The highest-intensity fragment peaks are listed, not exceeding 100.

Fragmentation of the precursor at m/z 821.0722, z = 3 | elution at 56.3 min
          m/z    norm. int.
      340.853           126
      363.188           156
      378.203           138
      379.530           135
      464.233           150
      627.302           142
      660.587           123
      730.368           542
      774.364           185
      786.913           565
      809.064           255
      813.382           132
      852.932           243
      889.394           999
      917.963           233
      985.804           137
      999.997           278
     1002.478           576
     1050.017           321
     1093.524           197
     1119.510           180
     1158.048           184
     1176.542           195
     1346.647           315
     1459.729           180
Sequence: YITPDGTELEGLGILDFYTESK
Estimated confidence: fairly high
Other candidates: none found
Formula: C112H169N23O39
Monoisotopic mass: 2460.1948 Da
Intensity explained: 48%
Cleavages seen: 10 of 21
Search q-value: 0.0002
Species: Staphylococcus aureus
Precursor neutral mass: 2460.195 Da
Peaks accounted for:
y3 363.188
b3 378.203
y4 464.233
y5 627.302
y6 774.364
y7 889.394
y8 1002.478
b10 1119.510
b11 1176.542
b13 1346.647
b14 1459.729

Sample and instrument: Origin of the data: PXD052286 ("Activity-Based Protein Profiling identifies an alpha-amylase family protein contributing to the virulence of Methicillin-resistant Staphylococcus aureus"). Species: Staphylococcus aureus. Experimental condition: strain: USA300 JE2; material: cells; medium: tryptic soy agar with 100 mM MgCl2; time: 24 h growth; extract: streptavidin enrichment of probe-labelled proteins. The digestion used trypsin. The spectra come from LTQ Orbitrap, and fragmentation was by CID.